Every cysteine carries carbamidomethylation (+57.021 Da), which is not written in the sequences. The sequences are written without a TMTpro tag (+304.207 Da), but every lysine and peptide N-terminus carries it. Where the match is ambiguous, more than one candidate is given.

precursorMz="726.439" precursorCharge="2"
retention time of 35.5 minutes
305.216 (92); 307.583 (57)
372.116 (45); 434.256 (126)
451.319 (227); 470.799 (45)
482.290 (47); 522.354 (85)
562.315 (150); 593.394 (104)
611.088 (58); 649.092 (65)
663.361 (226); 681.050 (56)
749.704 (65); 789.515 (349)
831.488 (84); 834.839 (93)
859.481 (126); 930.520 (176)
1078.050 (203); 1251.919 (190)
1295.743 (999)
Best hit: EQTPVAAK (prob. 0.99)
Modified residues: only the fixed ones
Explained intensity: 48%
Bond coverage: 6 of 7
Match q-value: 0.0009
Taxon: Homo sapiens
Precursor neutral mass: 1450.863 Da
Order not fixed by the main ion series: P4-V5
Ion assignments: 305.216 (tag ion), 434.256 (b1+), 451.319 (y1+), 522.354 (y2+), 562.315 (b2+), 593.394 (y3+), 663.361 (b3+), 789.515 (y5+), 831.488 (a5+), 859.481 (b5+), 930.520 (b6+)

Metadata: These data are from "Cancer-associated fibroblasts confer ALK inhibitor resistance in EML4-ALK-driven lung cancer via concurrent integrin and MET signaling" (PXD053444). Taxon: Homo sapiens. Proteins were digested with trypsin. What were the spectra measured on? Q Exactive.